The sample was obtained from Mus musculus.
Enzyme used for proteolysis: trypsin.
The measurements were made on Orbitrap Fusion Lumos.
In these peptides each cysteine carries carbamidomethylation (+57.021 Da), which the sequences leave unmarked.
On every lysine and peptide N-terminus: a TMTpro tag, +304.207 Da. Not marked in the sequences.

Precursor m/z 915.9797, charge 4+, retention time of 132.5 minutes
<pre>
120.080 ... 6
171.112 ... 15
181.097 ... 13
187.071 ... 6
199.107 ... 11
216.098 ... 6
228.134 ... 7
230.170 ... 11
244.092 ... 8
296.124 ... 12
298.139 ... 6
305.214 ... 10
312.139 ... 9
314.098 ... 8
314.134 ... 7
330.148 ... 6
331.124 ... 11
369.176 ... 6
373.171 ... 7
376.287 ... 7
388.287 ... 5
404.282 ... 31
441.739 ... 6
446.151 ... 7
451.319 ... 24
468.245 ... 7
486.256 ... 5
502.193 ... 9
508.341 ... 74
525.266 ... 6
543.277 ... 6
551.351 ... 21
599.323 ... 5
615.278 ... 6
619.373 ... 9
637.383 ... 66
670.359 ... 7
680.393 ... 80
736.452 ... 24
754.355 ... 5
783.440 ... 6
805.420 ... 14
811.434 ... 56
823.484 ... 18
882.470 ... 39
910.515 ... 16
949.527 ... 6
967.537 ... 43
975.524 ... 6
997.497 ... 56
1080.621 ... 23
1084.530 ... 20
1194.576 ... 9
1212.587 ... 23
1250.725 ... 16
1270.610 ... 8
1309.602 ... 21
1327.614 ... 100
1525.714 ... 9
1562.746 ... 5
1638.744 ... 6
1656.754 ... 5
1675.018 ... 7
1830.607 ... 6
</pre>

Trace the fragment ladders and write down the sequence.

For precursor m/z 915.9797 and charge 4+: neutral mass 3659.890 Da.

y series, read from the C-terminus, starting from water plus a proton (19.018):
y1 451.319: +432.301 = K(+304.21)
y2 508.341: +57.022 = G
y3 637.383: +129.042 = E
y4 736.452: +99.069 = V
y5 823.484: +87.032 = S
y6 910.515: +87.031 = S
y7 967.537: +57.022 = G
y8 1080.621: +113.084 = L/I
y10 1250.725: +170.104 = a mass that would fit A + V, or G + L/I
End of the y ladder to MH+: 2410.17 = unidentified residues

b series, read from the N-terminus, beginning at a proton (1.007):
b1 404.282: +403.275 = V with the terminal +304.21
b2 551.351: +147.069 = F
b3 680.393: +129.042 = E
b4 811.434: +131.041 = M
b5 882.470: +71.036 = A
b6 997.497: +115.027 = D
b7 1084.530: +87.033 = S
b8 1212.587: +128.057 = Q
b9 1327.614: +115.027 = D
b11 1525.714: +198.100 = a mass that would fit P + T
b12 1656.754: +131.040 = M

Joining the ladders at b 1656.754 and y 1250.725: 754.43 = unidentified residues

These singly charged ions give only part of the sequence: VFEMADSQD<gap 198.100>M<gap 754.43><gap 170.104>LGSSVEGK. Leu and Ile weigh the same, so both are written L.

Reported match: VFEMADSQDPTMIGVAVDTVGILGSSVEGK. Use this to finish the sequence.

198.100 Da is PT, whose residues add up to 198.100.
754.43 Da is IGVAVDTV, whose residues add up to 754.423.
170.104 Da is GI, whose residues add up to 170.106.
Calculated mass 3659.892 Da; observed 3659.890 Da.

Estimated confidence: almost certain, 99%
Peak assignments: 120.08 imm. F, 171.11 internal-IG, 181.10 internal-PT-H2O, 187.07 internal-AD, 199.11 internal-PT, 216.10 internal-SQ, 228.13 internal-GVA, 244.09 internal-QD, 296.12 internal-DPT-H2O, 305.21 intact tag, 312.14 internal-PTM-H2O, 314.13 internal-DPT, 330.15 internal-PTM, 331.12 internal-DSQ, 373.17 internal-DTVG, 376.29 a1, 404.28 b1, 446.15 internal-DSQD, 451.32 y1, 508.34 y2, 551.35 b2, 599.32 internal-PTMIGV, 619.37 y3-H2O, 637.38 y3, 680.39 b3, 736.45 y4, 783.44 y13 2+, 811.43 b4, 823.48 y5, 882.47 b5, 910.52 y6, 949.53 y7-H2O, 967.54 y7, 997.50 b6, 1080.62 y8, 1084.53 b7, 1194.58 b8-H2O, 1212.59 b8, 1250.73 y10, 1309.60 b9-H2O, 1327.61 b9, 1525.71 b11, 1638.74 b12-H2O, 1656.75 b12